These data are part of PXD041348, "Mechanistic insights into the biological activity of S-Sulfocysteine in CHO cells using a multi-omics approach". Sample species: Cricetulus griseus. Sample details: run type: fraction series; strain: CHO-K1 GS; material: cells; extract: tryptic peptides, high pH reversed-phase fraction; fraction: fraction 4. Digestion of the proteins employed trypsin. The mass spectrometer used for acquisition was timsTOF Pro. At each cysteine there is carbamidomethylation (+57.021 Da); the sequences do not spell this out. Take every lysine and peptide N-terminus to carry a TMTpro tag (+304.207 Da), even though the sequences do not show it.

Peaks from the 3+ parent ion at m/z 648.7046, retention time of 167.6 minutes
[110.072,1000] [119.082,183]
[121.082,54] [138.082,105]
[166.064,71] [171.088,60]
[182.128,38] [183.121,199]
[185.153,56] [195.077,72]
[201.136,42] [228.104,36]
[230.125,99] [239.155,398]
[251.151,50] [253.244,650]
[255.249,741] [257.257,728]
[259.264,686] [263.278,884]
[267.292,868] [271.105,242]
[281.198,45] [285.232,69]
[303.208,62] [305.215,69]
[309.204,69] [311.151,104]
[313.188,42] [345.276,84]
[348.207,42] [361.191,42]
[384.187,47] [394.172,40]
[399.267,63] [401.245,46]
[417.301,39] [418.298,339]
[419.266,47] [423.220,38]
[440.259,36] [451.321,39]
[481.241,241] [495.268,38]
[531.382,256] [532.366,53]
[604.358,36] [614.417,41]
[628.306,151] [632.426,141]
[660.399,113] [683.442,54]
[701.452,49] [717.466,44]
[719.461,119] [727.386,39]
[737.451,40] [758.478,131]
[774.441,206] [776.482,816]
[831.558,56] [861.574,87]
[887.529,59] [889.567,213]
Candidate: LLTSGIVTQVFPLHD - confident, 99%
Molecular formula: C84[13C]7H147N19[15N]2O25
Monoisotopic mass: 1943.1053 Da
Matched intensity: 34%
Observed mass: 1943.092 Da
Specificity: one end was not made by the enzyme
Fragment annotation:
[110.072,1000][Imm-H] [119.082,183][?]
[121.082,54][?] [138.082,105][?]
[166.064,71][?] [171.088,60][?]
[182.128,38][?] [183.121,199][?]
[185.153,56][?] [195.077,72][?]
[201.136,42][?] [228.104,36][?]
[230.125,99][?] [239.155,398][?]
[251.151,50][?] [253.244,650][?]
[255.249,741][?] [257.257,728][?]
[259.264,686][?] [263.278,884][?]
[267.292,868][?] [271.105,242][y2]
[281.198,45][?] [285.232,69][?]
[303.208,62][?] [305.215,69][intact tag]
[309.204,69][?] [311.151,104][?]
[313.188,42][?] [345.276,84][?]
[348.207,42][?] [361.191,42][?]
[384.187,47][y3] [394.172,40][?]
[399.267,63][?] [401.245,46][?]
[417.301,39][?] [418.298,339][b1]
[419.266,47][?] [423.220,38][?]
[440.259,36][?] [451.321,39][?]
[481.241,241][y4] [495.268,38][int(FPLH)]
[531.382,256][b2] [532.366,53][?]
[604.358,36][?] [614.417,41][b3-H2O]
[628.306,151][y5] [632.426,141][b3]
[660.399,113][?] [683.442,54][?]
[701.452,49][b4-H2O] [717.466,44][?]
[719.461,119][b4] [727.386,39][?]
[737.451,40][?] [758.478,131][b5-H2O]
[774.441,206][?] [776.482,816][b5]
[831.558,56][?] [861.574,87][a6]
[887.529,59][?] [889.567,213][b6]